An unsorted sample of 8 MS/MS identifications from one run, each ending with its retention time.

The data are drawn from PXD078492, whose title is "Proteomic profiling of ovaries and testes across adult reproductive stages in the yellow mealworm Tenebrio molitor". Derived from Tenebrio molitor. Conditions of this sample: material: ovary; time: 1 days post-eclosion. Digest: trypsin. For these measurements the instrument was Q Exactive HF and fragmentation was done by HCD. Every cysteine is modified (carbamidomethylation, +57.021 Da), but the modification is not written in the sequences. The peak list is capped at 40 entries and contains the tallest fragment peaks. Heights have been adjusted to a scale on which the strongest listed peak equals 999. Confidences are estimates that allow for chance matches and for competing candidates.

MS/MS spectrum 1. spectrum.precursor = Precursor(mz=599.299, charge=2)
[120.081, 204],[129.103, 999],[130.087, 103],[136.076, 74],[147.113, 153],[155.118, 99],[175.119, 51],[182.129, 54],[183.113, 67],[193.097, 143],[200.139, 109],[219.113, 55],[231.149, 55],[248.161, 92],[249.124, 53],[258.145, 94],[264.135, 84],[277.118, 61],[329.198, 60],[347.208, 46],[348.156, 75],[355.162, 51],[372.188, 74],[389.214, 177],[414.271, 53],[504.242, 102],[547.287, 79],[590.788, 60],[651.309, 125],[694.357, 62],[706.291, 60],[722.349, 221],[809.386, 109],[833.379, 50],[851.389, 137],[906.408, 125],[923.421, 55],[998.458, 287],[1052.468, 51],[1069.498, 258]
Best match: KAFEAFDNQK [99%]
Fragment assignments: y1-H2O at 129.103, y8 at 998.458, y9 at 1069.498, y6 at 722.349, imm F at 120.081, y3 at 389.214, y1 at 147.113, y7 at 851.389, y5 at 651.309, b8-NH3 at 906.408, b7 at 809.386, b2 at 200.139, y1-NH3 at 130.087, y4 at 504.242, y2-NH3 at 258.145, b5 at 547.287, int AFE at 348.156, y3-NH3 at 372.188, b2-NH3 at 183.113, b6 at 694.357, int FE at 277.118, b3-H2O at 329.198, precursor-NH3^2 at 590.788, int AF at 219.113, b8 at 923.421, b2-H2O at 182.129, int FE-CO at 249.124, y9-NH3 at 1052.468, y7-H2O at 833.379, b3 at 347.208
Retention time: 23.7 min

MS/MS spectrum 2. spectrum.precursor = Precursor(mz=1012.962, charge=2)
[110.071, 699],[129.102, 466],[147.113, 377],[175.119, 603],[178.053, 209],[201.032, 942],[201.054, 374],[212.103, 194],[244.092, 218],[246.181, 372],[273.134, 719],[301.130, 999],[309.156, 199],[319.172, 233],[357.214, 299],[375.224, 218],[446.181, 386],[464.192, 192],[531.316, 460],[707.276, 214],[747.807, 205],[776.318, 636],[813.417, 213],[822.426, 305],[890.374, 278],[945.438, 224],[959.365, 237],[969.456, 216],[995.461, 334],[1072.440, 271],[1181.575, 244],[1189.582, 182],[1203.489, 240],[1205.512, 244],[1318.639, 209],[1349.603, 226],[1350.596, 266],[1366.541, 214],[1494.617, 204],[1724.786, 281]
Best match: HYYNEHDLMYQGVEVK [99%]
Fragment assignments: b2 at 301.130, a2 at 273.134, imm H at 110.071, b12^2 at 776.318, y1-H2O at 129.102, y5 at 531.316, b3-H2O at 446.181, y1 at 147.113, y2 at 246.181, y7 at 822.426, y3-H2O at 357.214, y14 at 1724.786, b14^2 at 890.374, b8 at 1072.440, y10 at 1181.575, b9 at 1203.489, b7 at 959.365, int NE at 244.092, y3 at 375.224, b5 at 707.276, b10 at 1366.541, y11 at 1318.639, b11^2 at 747.807, b11 at 1494.617, b3 at 464.192
Retention time: 65.5 min

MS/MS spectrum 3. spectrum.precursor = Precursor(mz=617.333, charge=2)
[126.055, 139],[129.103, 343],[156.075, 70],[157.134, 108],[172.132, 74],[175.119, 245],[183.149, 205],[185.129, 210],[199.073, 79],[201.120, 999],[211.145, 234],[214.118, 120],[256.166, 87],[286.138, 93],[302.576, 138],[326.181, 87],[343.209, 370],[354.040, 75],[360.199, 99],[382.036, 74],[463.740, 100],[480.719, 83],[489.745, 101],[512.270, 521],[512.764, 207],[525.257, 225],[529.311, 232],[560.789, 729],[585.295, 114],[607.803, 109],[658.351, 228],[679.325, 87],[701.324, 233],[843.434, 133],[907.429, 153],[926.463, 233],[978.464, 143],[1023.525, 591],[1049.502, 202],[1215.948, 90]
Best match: IPPPKPEDGQR [99%]
Fragment assignments: y10^2 at 560.789, y9 at 1023.525, y9^2 at 512.270, y1 at 175.119, b2 at 211.145, y8 at 926.463, y6 at 701.324, a2 at 183.149, y8^2 at 463.740, y3 at 360.199
Likely also present: IAAACEESVRK/2 at m/z 617.32, with b2 at 185.129, b3 at 256.166, y7 at 907.429, y8 at 978.464, y9 at 1049.502
Retention time: 10.9 min

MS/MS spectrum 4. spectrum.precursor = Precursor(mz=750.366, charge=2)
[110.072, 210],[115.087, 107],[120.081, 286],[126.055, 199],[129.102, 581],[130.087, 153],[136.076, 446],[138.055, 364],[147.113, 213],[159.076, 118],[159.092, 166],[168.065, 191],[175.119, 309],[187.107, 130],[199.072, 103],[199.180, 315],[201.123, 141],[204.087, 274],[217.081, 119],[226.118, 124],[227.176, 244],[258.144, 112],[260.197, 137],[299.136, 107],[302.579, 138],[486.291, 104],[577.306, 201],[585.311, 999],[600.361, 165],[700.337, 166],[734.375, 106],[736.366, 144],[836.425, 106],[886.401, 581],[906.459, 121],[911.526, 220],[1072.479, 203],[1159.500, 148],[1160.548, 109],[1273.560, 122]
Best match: LLNSWGEDPNQAR [99%]
Fragment assignments: y5 at 585.311, y8 at 886.401, a2 at 199.180, y1 at 175.119, b2 at 227.176, y9 at 1072.479, y6 at 700.337, imm W at 159.092, y11 at 1273.560
Retention time: 61.9 min

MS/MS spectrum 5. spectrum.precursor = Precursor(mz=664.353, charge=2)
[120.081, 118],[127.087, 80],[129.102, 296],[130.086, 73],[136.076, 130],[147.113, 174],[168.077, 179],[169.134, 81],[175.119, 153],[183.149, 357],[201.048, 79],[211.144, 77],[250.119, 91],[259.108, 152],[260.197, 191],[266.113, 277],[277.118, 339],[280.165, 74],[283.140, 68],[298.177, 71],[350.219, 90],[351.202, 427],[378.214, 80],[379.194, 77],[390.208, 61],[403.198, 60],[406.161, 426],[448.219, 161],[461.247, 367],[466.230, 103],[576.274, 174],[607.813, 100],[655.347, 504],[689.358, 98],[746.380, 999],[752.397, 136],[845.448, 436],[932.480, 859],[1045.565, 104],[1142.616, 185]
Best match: QGPISVGIDASQR [99%]
Fragment assignments: y7 at 746.380, y9 at 932.480, precursor-H2O^2 at 655.347, y8 at 845.448, y4 at 461.247, int PI-CO at 183.149, b3-NH3 at 266.113, y11 at 1142.616, b2-H2O at 168.077, y5 at 576.274, y1 at 175.119, y10 at 1045.565, b5-NH3 at 466.230, y6 at 689.358, b4-H2O at 378.214, b4-NH3 at 379.194, int PI at 211.144, int PIS-H2O at 280.165, int PIS at 298.177, b3 at 283.140, y3 at 390.208
Retention time: 58.4 min

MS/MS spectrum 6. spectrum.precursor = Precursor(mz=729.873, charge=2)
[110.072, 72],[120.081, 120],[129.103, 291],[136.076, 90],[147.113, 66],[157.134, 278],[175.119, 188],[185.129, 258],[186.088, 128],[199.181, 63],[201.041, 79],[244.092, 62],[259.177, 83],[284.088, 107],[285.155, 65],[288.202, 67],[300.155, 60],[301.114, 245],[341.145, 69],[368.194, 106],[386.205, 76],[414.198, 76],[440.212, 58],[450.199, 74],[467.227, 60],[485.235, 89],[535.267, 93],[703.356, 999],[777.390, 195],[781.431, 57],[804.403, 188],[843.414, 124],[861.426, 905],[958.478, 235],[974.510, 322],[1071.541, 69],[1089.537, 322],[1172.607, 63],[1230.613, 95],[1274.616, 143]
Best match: ALGQDLGTPASCLR [99%]
Fragment assignments: y6 at 703.356, y8 at 861.426, y9 at 974.510, y10 at 1089.537, a2 at 157.134, b2 at 185.129, int GQD at 301.114, y1 at 175.119, y7 at 804.403, y12 at 1274.616, int GQ at 186.088, y8-H2O at 843.414, y4 at 535.267, b5 at 485.235, int LGQD at 414.198, y2 at 288.202, int QD at 244.092, b5-H2O at 467.227
Retention time: 70.1 min

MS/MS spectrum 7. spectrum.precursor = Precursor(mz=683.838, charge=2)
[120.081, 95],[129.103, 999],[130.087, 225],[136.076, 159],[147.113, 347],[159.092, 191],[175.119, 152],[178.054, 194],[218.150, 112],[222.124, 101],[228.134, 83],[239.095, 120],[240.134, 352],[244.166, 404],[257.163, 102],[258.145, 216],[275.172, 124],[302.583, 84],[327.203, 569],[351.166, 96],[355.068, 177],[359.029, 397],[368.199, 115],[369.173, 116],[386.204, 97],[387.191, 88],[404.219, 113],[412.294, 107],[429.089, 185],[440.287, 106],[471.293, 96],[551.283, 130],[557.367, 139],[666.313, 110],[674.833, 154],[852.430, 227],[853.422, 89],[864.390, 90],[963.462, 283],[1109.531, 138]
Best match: EKEQGIMFEQK [99%]
Fragment assignments: y1-H2O at 129.103, b2-H2O at 240.134, y1 at 147.113, b8 at 963.462, y7 at 852.430, y1-NH3 at 130.087, b2 at 258.145, precursor-H2O^2 at 674.833, y9 at 1109.531, y4 at 551.283, y2 at 275.172, y3 at 404.219, y2-H2O at 257.163, y3-H2O at 386.204, imm F at 120.081, b3 at 387.191
Retention time: 31.3 min

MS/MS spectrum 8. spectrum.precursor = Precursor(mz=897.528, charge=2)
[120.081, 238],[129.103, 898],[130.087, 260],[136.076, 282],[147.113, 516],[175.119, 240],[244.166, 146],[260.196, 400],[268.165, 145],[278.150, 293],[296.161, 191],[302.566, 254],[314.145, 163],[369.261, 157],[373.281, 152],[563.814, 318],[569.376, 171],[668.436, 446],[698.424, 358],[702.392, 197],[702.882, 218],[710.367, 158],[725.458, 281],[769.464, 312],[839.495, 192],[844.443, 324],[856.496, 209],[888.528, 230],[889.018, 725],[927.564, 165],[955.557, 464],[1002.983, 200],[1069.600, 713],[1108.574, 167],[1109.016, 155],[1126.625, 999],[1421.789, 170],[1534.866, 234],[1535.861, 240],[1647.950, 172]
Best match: RIVSLEASVNGPPTLLK [99%]
Fragment assignments: b11 at 1126.625, y1-H2O at 129.103, precursor-NH3^2 at 889.018, b10 at 1069.600, y1 at 147.113, b9 at 955.557, y6 at 668.436, y2 at 260.196, b6 at 698.424, b11^2 at 563.814, b7 at 769.464, int PPT-H2O at 278.150, y7 at 725.458, y1-NH3 at 130.087, b15 13C at 1535.861, b15 at 1534.866, precursor-H2O^2 at 888.528, b14-NH3^2 at 702.882, b8 at 856.496, b14-H2O^2 at 702.392, y8 at 839.495, int PPT at 296.161, b16 at 1647.950, b5 at 569.376, b14 at 1421.789, a9 at 927.564, b3 at 369.261, y3 at 373.281
Retention time: 89.4 min